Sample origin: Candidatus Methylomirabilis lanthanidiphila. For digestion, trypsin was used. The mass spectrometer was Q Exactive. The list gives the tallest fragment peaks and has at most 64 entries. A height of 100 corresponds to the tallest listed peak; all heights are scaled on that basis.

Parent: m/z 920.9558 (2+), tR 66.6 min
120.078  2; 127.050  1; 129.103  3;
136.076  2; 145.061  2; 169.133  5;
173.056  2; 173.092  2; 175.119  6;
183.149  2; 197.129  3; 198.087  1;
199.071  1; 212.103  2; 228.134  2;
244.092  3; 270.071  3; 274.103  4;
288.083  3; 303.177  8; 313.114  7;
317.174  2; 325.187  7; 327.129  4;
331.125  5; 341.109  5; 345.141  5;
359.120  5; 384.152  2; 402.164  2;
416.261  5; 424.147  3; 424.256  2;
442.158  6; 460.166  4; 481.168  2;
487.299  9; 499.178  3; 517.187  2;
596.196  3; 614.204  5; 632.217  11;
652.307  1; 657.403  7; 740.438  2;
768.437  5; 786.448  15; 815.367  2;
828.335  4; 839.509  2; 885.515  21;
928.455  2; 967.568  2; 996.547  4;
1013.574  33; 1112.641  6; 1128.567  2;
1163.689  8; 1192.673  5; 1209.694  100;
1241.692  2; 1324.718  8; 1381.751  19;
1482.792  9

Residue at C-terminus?
Arginine, written R.

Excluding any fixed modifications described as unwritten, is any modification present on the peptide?
Yes. The peptide carries the following: formylation on T12.

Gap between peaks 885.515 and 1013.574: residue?
Between the peaks lies a gap of 128.059, matching glutamine (Q), for which the residue mass is 128.059.

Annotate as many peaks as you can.
175.119  y1 +R
303.177  y3 +GA
416.261  y4 +L
487.299  y5 +A
657.403  y7 +GL
786.448  y8 +T(fo)
885.515  y9 +V
1013.574  y10 +Q
1112.641  y11 +V
1209.694  y12 +P
1324.718  y13 +D
1381.751  y14 +G
1482.792  y15 +T
288.083  b3 +DDG
359.120  b4 +A
460.166  b5 +T
517.187  b6 +G
632.217  b7 +D
828.335  b9 +PV
768.437  y8-H2O
996.547  y10-NH3
1192.673  y12-NH3
270.071  b3-H2O
341.109  b4-H2O
442.158  b5-H2O
499.178  b6-H2O
614.204  b7-H2O
331.125  a4
145.061  int(DG-CO)
169.133  int(PV-CO)
173.056  int(DG)
173.092  int(AT)
197.129  int(PV)
228.134  int(VQ)
244.092  int(DGA)
274.103  int(TGD)
325.187  int(PVQ)
345.141  int(DGAT)
424.256  int(PVQV)

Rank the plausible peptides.
DDGATGDPVQVT(fo)GLALGAR
Confidence in the match: 90%
Alternative assignments: nothing close

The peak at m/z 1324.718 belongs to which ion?
The peak at m/z 1324.718 is y13: the last 13 residues (DPVQVTGLALGAR), charge 1+.

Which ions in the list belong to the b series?
b3, b4, b5, b6, b7 and b9.

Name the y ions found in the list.
y1, y3, y4, y5, y7, y8, y9, y10, y11, y12, y13, y14 and y15.

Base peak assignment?
At m/z 1209.694 the ion is y12, which denotes the last 12 residues (PVQVTGLALGAR), charge 1+.